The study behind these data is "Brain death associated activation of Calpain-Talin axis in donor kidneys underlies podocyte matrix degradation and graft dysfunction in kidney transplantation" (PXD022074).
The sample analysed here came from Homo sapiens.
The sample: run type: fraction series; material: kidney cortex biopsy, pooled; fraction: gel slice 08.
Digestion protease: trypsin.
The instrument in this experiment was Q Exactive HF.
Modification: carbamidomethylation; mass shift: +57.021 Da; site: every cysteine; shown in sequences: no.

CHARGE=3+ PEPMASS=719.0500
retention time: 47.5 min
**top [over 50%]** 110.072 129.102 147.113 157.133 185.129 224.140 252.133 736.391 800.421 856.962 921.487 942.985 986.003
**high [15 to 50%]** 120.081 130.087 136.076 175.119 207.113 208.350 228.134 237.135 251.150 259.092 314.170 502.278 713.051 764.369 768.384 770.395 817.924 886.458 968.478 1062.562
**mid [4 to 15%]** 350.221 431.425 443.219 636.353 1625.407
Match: ALEELQEALAEKEELRQR
Estimated confidence: 90%
Formula: C91H155N27O33
Error: +0.1 ppm
Cleavages seen: 7 of 17
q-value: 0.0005
Protein match: Protein Hook homolog 1 (HOOK1, Q9UJC3)
Protein positions: 183-200
Taxon: Homo sapiens
Precursor neutral mass: 2154.128 Da
Stretches of unproven order: A1-L2, E7-A8, L9-Q17
Ions assigned: 157.13 a2+ | 175.12 y1+ | 185.13 b2+ | 259.09 EE internal | 314.17 b3+ | 443.22 b4+ | 636.35 y10++ | 713.05 parent-H2O+++ | 736.39 y12++ | 800.42 y13++ | 856.96 y14++ | 921.49 y15++ | 986.00 y16++